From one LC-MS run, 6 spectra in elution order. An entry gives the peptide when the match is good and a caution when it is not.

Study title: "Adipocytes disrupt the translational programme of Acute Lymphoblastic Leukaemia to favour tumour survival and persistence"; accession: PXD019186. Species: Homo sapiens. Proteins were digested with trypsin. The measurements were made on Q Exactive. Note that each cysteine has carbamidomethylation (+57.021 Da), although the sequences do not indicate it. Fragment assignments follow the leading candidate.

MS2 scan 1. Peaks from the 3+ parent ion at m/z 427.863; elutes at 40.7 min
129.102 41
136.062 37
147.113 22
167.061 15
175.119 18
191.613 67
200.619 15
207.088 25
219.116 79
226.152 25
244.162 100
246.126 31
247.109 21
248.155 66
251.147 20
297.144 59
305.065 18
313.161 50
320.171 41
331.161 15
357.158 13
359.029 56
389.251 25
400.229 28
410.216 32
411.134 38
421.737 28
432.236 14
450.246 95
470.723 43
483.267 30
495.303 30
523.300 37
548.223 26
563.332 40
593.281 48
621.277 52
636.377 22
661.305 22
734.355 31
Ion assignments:
147.11 → y1
244.16 → y2
548.22 → y4
661.31 → y5
331.16 → y5^2
411.13 → b3
621.28 → b5
734.36 → b6
129.10 → y1-18
450.25 → y4-98
563.33 → y5-98
313.16 → b3-98
410.22 → b4-98
523.30 → b5-98
636.38 → b6-98
470.72 → b8-98^2
593.28 → a5
305.07 → int. HS[Phospho]
Candidate peptides:
1. SRS[Phospho]PIIHS[Phospho]PK - leaning
2. S[Phospho]RSPIIHS[Phospho]PK - doubtful
The doubt is over which residue is modified.
Taxon: Homo sapiens

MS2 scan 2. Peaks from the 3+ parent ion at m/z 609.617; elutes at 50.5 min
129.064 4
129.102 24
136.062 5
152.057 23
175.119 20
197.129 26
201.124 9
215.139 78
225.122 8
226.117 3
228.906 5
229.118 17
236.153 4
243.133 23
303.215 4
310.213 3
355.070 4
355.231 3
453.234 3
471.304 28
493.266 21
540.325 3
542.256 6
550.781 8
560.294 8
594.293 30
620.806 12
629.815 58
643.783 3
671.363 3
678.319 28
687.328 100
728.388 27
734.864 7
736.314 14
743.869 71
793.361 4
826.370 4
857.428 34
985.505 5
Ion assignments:
175.12 → y1
303.22 → y2
471.30 → y4
236.15 → y4^2
826.37 → y7
542.26 → y9^2
736.31 → y13^2
243.13 → b2
540.33 → y5-98
671.36 → y6-98
728.39 → y7-98
857.43 → y8-98
493.27 → y9-98^2
550.78 → y10-98^2
594.29 → y11-98^2
629.82 → y12-98^2
687.33 → y13-98^2
743.87 → y14-98^2
225.12 → b2-18
453.23 → b4-18
678.32 → b13-98^2
215.14 → a2
201.12 → int. ID-28
229.12 → int. ID
Candidate peptides:
1. EIIDASDKEGMS[Phospho]PAKR - confident
Calculated mass: 1825.8281 Da
Bonds covered: 7 of 15
Taxon: Homo sapiens

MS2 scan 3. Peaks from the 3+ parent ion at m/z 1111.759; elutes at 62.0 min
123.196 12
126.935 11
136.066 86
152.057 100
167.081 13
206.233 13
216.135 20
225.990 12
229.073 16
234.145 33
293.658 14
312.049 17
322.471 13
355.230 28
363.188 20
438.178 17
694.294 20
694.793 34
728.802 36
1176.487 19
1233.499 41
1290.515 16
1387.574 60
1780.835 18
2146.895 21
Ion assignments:
234.15 → y2
363.19 → y3
1176.49 → y11
1233.50 → y12
1290.52 → y13
1387.57 → y14
694.29 → y14^2
216.14 → y2-18
728.80 → y15-98^2
Candidate peptides:
1. GYNHGQGSYSYSNSYNS[Phospho]PGGGGGSDYNYESK - doubtful
2. GYNHGQGS[Phospho]YSYSNSYNSPGGGGGSDYNYESK - doubtful
3. GYNHGQGSYS[Phospho]YSNSYNSPGGGGGSDYNYESK - doubtful
4. GYNHGQGSYSYSNS[Phospho]YNSPGGGGGSDYNYESK - doubtful
The doubt is over which residue is modified.

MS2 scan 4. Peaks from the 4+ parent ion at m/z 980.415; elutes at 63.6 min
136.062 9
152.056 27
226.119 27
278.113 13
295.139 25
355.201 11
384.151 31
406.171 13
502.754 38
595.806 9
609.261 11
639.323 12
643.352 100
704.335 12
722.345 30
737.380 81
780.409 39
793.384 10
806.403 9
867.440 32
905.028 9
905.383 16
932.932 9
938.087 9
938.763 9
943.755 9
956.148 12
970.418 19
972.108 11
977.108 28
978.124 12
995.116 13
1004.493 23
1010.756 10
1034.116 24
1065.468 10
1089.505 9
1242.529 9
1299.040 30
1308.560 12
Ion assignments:
643.35 → y6
780.41 → y7
867.44 → y8
1004.49 → y9
502.75 → y9^2
595.81 → y11^2
639.32 → y12^2
737.38 → y14^2
932.93 → y17^2
905.03 → y24^3
384.15 → b4-98
609.26 → b6-98
722.35 → b7-98
793.38 → b8-98
226.12 → int. PQ
Candidate peptides:
1. ADQS[Phospho]PQIATTLDDCQQSDHSS[Phospho]PVSSVHSHPGQSVR - tentative
2. ADQS[Phospho]PQIATTLDDCQQSDHS[Phospho]SPVSSVHSHPGQSVR - doubtful
3. ADQS[Phospho]PQIATTLDDCQQS[Phospho]DHSSPVSSVHSHPGQSVR - doubtful
The doubt is over which residue is modified.

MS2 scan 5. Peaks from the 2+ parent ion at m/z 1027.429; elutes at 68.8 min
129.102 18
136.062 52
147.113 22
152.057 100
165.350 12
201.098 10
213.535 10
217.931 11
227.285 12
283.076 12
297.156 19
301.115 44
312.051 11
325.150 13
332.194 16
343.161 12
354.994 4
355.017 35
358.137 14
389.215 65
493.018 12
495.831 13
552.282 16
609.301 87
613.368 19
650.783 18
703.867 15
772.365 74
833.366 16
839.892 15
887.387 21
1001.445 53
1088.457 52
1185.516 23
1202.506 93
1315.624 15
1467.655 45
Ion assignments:
147.11 → y1
332.19 → y3
389.22 → y4
552.28 → y5
609.30 → y6
772.37 → y7
887.39 → y8
1001.45 → y9
1088.46 → y10
1202.51 → y11
343.16 → b4
129.10 → y1-18
325.15 → b4-18
301.12 → int. GGDA
Candidate peptides:
1. IGGDAGTS[Phospho]LNSNDYGYGGQK - tentative
2. IGGDAGT[Phospho]SLNSNDYGYGGQK - tentative
The doubt is over which residue is modified.
Taxon: Homo sapiens

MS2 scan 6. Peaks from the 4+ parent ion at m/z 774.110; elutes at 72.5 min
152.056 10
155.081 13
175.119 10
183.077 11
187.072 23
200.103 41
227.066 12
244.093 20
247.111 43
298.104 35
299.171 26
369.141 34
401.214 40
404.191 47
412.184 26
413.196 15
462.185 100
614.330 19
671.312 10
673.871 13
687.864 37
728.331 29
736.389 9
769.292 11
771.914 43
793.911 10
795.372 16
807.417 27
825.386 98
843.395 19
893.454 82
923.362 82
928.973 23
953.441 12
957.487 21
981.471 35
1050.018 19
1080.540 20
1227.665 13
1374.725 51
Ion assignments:
175.12 → y1
401.21 → y3
769.29 → y7
923.36 → y9
462.19 → y9^2
200.10 → b2
299.17 → b3
1227.67 → b13
614.33 → b13^2
1374.73 → b14
687.86 → b14^2
736.39 → b15^2
771.91 → b16^2
893.45 → b19^2
928.97 → b20^2
957.49 → b21^2
671.31 → y7-98
728.33 → y8-98
825.39 → y9-98
413.20 → y9-98^2
953.44 → y11-98
183.08 → b2-17
155.08 → int. PG
187.07 → int. DA
244.09 → int. AGD
412.18 → int. PAAGD
Candidate peptides:
1. AQVLATIHGHAGAFPAAGDAGEGAPGGGSS[Phospho]PER - leaning
2. AQVLATIHGHAGAFPAAGDAGEGAPGGGS[Phospho]SPER - doubtful
The doubt is over which residue is modified.
Taxon: Homo sapiens